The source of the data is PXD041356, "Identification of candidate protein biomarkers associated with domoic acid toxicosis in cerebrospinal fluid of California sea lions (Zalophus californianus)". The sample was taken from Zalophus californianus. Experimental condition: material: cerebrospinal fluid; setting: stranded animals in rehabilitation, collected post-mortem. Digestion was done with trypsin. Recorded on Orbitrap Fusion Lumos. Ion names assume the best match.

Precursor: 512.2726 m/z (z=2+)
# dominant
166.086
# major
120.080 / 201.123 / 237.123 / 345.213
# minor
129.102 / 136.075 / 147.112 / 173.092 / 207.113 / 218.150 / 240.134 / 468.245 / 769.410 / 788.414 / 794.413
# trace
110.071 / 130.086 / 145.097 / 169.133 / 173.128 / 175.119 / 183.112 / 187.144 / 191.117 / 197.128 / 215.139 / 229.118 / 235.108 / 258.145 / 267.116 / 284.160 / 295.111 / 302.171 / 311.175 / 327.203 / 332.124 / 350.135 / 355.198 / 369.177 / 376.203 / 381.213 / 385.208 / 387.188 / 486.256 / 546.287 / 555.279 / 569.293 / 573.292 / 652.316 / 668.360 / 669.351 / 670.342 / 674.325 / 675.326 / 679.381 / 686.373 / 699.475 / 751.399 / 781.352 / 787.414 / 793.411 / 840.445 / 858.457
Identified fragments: 166.086: y1; 237.123: y2; 258.145: b2; 387.188: b3; 486.256: b4; 573.292: b5; 686.373: b6; 787.414: b7; 858.457: b8; 240.134: b2-H2O; 369.177: b3-H2O; 468.245: b4-H2O; 555.279: b5-H2O; 668.360: b6-H2O; 669.351: b6-NH3; 769.410: b7-H2O; 385.208: b7-H2O++; 840.445: b8-H2O; 145.097: internal TA-CO; 173.092: internal TA; 173.128: internal SL-CO; 183.112: internal SL-H2O; 187.144: internal LT-CO; 197.128: internal LT-H2O; 201.123: internal SL; 215.139: internal LT; 229.118: internal EV; 284.160: internal SLT-H2O; 302.171: internal SLT; 120.080: imm F
Matches:
1) EKEVSLTAF | 0.99
Modified residues: none
Chemical formula: C46H74N10O16
Mass error: +2.2 ppm
Matched intensity: 63%
Cleavages seen: 7 of 8
Neutral mass: 1022.531 Da
Termini: one end was not made by the enzyme